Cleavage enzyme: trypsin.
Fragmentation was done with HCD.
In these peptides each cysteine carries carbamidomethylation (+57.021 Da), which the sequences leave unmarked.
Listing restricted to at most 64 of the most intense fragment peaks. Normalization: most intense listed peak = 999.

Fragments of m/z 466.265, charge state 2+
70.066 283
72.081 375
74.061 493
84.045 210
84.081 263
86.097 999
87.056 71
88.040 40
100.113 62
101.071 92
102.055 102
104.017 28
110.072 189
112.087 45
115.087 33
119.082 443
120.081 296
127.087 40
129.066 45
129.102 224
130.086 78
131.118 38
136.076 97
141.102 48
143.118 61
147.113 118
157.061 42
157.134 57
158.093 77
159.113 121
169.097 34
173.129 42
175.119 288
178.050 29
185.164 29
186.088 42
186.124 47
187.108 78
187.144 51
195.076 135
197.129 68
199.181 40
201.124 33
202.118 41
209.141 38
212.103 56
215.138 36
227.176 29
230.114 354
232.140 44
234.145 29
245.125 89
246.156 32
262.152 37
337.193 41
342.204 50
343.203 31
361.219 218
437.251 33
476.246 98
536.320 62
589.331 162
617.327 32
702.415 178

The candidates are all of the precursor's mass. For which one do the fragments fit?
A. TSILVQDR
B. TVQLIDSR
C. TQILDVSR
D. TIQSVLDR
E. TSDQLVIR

Option C. b and y ions that find a matching peak: 1 for A, 3 for B, 7 for C, 4 for D and 1 for E.

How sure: 99%
Fragment matches: 72.081 [imm V]; 74.061 [a1]; 84.045 [imm Q-NH3]; 86.097 [imm L/I]; 88.040 [imm D]; 101.071 [imm Q]; 112.087 [imm R-NH3]; 158.093 [y1-NH3]; 159.113 [int VS-CO]; 169.097 [int VS-H2O]; 175.119 [y1]; 187.108 [int VS]; 199.181 [int IL-CO]; 202.118 [a2]; 212.103 [b2-H2O]; 227.176 [int IL]; 230.114 [b2]; 245.125 [y2-NH3]; 262.152 [y2]; 342.204 [int ILD]; 361.219 [y3]; 476.246 [y4]; 589.331 [y5]; 702.415 [y6]